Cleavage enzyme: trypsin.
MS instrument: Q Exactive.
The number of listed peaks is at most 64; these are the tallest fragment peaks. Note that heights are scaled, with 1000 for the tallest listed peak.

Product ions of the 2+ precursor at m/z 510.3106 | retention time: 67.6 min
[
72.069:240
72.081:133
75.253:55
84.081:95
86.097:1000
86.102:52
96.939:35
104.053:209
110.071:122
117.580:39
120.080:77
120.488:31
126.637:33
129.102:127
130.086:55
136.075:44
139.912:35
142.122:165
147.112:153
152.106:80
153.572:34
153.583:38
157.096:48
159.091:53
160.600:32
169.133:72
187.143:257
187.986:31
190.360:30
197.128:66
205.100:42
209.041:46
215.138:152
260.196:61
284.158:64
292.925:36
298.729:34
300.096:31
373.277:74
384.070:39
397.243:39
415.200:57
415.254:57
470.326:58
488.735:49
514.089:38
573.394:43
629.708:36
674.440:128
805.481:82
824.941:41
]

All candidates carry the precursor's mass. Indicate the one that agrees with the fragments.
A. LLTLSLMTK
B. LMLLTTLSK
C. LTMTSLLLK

Candidate C.

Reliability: 99%
Fragment ions: imm(K-17) (84.081), imm(L/I) (86.097), imm(M) (104.053), y1-18 (129.102), y1-17 (130.086), y1 (147.112), a2 (187.143), b2-18 (197.128), b2 (215.138), y2 (260.196), y3 (373.277), internal-TSLL (415.254), y5 (573.394), y6 (674.440), y7 (805.481)